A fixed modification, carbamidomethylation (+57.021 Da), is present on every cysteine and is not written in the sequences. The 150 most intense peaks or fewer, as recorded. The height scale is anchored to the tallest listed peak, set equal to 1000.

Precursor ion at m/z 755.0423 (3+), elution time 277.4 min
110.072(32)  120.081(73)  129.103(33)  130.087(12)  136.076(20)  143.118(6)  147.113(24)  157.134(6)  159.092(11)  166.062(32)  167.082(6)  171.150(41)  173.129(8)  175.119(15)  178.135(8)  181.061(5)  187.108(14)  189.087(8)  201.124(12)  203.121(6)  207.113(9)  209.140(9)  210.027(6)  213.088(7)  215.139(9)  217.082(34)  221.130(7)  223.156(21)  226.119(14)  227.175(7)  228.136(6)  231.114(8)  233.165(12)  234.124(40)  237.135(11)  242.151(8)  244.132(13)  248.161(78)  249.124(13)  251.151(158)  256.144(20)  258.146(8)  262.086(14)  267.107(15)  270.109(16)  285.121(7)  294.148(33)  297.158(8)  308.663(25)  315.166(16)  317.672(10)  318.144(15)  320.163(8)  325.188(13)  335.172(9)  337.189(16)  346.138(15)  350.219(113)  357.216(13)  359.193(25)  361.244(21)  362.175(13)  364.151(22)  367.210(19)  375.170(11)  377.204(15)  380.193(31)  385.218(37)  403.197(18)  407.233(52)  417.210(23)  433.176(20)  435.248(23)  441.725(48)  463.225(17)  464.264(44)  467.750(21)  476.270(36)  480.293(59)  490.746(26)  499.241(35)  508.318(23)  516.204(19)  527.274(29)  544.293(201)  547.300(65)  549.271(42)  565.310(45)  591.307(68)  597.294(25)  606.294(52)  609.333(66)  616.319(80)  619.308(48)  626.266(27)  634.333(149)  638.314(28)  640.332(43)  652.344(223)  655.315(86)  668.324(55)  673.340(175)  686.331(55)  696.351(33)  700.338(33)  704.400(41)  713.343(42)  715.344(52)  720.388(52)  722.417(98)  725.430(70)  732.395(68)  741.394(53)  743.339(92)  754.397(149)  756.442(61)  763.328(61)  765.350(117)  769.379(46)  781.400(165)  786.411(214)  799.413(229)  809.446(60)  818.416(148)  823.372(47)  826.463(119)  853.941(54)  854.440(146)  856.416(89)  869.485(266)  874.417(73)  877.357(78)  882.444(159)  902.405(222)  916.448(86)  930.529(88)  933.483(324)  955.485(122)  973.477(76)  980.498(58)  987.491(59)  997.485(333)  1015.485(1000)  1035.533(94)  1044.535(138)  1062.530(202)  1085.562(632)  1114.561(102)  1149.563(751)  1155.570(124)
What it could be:
#1 IHVNTSFTDVSEFLEHLM(+15.99)K	firm
Modified residues: oxidation on M18
Molecular formula: C101H155N25O32S
Explained intensity: 60%
Bonds covered: 16 of 18
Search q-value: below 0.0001
Precursor neutral mass: 2262.105 Da
Stretches of unproven order: I1-H2, T8-D9
Ion assignments: 110.072 -> immonium H; 120.081 -> immonium F; 129.103 -> y_1-H2O; 130.087 -> y_1-NH3; 147.113 -> y_1; 187.108 -> int(VS); 189.087 -> int(TS); 209.140 -> int(HV-CO); 217.082 -> int(TD); 221.130 -> int(FT-CO); 223.156 -> a_2; 231.114 -> int(FT-H2O); 237.135 -> int(HV); 249.124 -> int(FT); 251.151 -> b_2; 267.107 -> int(EH); 294.148 -> y_2; 297.158 -> int(VNT-H2O); 315.166 -> int(VNT); 317.672 -> b_6-H2O++; 346.138 -> int(FTD-H2O); 350.219 -> b_3; 364.151 -> int(FTD); 380.193 -> int(LEH); 407.233 -> y_3; 441.725 -> b_8-H2O++; 464.264 -> b_4; 480.293 -> y_4-CH4SO; 499.241 -> b_9-H2O++; 544.293 -> y_4; 547.300 -> b_5-H2O; 549.271 -> b_10-NH3++; 565.310 -> b_5; 609.333 -> y_5-CH4SO; 634.333 -> b_6-H2O; 652.344 -> b_6; 673.340 -> y_5; 722.417 -> y_6-CH4SO; 781.400 -> b_7-H2O; 786.411 -> y_6; 799.413 -> b_7; 869.485 -> y_7-CH4SO; 882.444 -> b_8-H2O; 933.483 -> y_7; 987.491 -> a_9; 997.485 -> b_9-H2O; 1015.485 -> b_9; 1062.530 -> y_8; 1085.562 -> y_9-CH4SO; 1114.561 -> b_10; 1149.563 -> y_9

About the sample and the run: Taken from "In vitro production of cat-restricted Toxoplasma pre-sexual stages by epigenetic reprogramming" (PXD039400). Species listed for the study: Homo sapiens and Toxoplasma gondii RH. Sample conditions: strain: RH AP2XII-1 mAID / AP2XI-2 mAID; material: infected human foreskin fibroblast cells; genotype: AP2XII-1 and AP2XI-2 conditional double knockdown (auxin-inducible degron); treatment: indole-3-acetic acid (AP2 depletion); time: 48 h; medium: DMEM with 10% fetal bovine serum. Protease used: trypsin. Instrument of acquisition: Q Exactive HF.